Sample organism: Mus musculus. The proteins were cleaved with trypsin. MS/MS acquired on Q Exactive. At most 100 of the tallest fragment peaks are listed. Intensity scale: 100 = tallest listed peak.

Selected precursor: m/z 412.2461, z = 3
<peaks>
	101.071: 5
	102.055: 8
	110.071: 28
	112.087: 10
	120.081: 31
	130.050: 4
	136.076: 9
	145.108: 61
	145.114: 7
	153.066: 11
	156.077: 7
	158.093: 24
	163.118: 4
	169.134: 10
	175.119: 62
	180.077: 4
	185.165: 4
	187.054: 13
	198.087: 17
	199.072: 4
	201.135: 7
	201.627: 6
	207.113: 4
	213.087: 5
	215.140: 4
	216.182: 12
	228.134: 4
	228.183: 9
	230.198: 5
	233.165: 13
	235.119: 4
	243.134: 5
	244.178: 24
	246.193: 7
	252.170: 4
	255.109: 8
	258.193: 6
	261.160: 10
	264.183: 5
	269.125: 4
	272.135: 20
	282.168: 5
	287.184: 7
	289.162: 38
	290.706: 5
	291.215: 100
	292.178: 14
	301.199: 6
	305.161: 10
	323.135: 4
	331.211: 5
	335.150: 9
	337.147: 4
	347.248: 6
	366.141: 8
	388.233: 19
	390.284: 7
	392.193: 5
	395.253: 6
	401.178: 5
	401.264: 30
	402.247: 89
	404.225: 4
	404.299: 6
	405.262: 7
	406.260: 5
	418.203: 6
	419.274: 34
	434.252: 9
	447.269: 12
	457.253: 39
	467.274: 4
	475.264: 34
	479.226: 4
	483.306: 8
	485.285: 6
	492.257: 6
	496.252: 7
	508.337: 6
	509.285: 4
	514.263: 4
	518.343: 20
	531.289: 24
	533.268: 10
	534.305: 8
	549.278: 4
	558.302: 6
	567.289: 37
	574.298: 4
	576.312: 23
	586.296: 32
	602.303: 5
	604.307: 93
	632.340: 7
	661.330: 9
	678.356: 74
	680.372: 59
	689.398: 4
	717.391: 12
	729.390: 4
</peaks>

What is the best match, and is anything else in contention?
1. (+144.10)-VSGSELVQK(+144.10) - confident

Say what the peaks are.
291.215: y1
419.274: y2
518.343: y3
244.178: b1
331.211: b2
388.233: b3
475.264: b4
604.307: b5
717.391: b6
401.264: y2-H2O
402.247: y2-NH3
201.627: y2-NH3^2
457.253: b4-H2O
586.296: b5-H2O
216.182: a1
447.269: a4
576.312: a5
689.398: a6
101.071: imm(Q)
102.055: imm(E)
145.108: tag ion

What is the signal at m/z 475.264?
What appears at m/z 475.264 is b4, namely the first 4 residues (VSGS), charge 1+.

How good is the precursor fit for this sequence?
theoretical_mz=412.2464; error=-0.6 ppm.

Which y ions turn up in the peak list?
y1, y2 and y3.

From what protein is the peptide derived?
26S proteasome regulatory subunit 8 (Psmc5, P62196), residues 214 to 222.